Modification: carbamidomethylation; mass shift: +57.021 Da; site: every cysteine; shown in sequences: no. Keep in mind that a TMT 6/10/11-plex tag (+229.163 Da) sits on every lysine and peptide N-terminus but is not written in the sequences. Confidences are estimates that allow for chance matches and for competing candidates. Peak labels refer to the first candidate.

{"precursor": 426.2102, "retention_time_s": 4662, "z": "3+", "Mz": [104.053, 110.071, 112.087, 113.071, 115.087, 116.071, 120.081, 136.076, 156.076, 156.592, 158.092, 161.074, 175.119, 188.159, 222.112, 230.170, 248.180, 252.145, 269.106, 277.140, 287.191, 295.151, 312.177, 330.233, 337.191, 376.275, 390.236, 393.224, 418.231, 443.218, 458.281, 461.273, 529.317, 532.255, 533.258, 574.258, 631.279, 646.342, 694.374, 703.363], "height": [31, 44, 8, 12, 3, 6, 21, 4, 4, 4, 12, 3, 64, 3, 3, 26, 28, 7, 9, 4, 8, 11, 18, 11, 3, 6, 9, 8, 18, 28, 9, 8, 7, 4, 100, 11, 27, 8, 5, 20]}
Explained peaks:
- y1 +R, 175.119
- y2 +H, 312.177
- y2^2, 156.592
- y3 +M, 443.218
- y3^2, 222.112
- y4 +M, 574.258
- y5 +G, 631.279
- b1 +G, 287.191
- b2 +M, 418.231
- b3 +D, 533.258
- b4 +L, 646.342
- b5 +G, 703.363
- y1-NH3, 158.092
- y2-NH3, 295.151
- a2, 390.236
- int MH, 269.106
- Imm-M, 104.053
- Imm-H, 110.071
- Imm-R-NH3, 112.087
- intact tag, 230.170
Putative IDs: {"GMDLGMMHR": "99%"}
Chemical formula: C49[13C]4H90N15[15N]O14S3 | Error: -0.1 ppm | Share of listed intensity explained: 74% | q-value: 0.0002 | Protein match: Translation initiation factor IF-3, mitochondrial (Mtif3, Q9CZD5) | Stretches of unproven order: none

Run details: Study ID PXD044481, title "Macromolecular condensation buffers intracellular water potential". Species: Mus musculus. Recorded for this sample: material: primary lung fibroblasts; tmt channels: control, hypoosmotic, hyperosmotic, low temperature, high temperature (duplicates) mixed in one run. Protein digestion was performed with trypsin. Measured on Q Exactive (HCD).